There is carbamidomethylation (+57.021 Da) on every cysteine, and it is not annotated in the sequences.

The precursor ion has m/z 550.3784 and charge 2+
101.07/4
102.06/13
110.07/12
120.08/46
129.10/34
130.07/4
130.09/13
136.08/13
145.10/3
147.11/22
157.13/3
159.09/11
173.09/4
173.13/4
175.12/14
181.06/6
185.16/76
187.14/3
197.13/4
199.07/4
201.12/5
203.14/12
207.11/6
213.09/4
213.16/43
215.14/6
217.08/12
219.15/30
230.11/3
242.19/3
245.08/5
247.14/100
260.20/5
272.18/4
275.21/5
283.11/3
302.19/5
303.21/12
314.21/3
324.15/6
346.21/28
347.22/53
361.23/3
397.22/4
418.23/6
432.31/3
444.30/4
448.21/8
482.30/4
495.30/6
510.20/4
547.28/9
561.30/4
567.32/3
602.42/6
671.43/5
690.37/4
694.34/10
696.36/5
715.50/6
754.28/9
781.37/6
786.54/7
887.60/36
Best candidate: VITALTLLKK - 99%
PTMs: none
Theoretical neutral mass: 1098.7376 Da
Error: +4.2 ppm
Backbone bonds with an ion: 6 of 9
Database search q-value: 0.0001
Residues the ladder does not order: V1-I2, T6-L8
Annotation:
- y1-H2O, 129.10
- y1-NH3, 130.09
- y1, 147.11
- a2, 185.16
- b2, 213.16
- y2, 275.21
- b3, 314.21
- y8 2+, 444.30
- y5, 602.42
- y6, 715.50
- y7, 786.54
- y8, 887.60
Probably co-isolated: DEWHADLSFEDGVK (3+, m/z 549.92): b2 245.08, y4 418.23, y6 694.34, b6 754.28, y7 781.37

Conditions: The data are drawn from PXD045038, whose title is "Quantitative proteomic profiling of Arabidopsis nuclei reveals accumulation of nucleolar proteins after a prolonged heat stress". The analysed material came from Arabidopsis thaliana. The protein sample was treated with trypsin for digestion. Instrument for these spectra: Q Exactive Plus.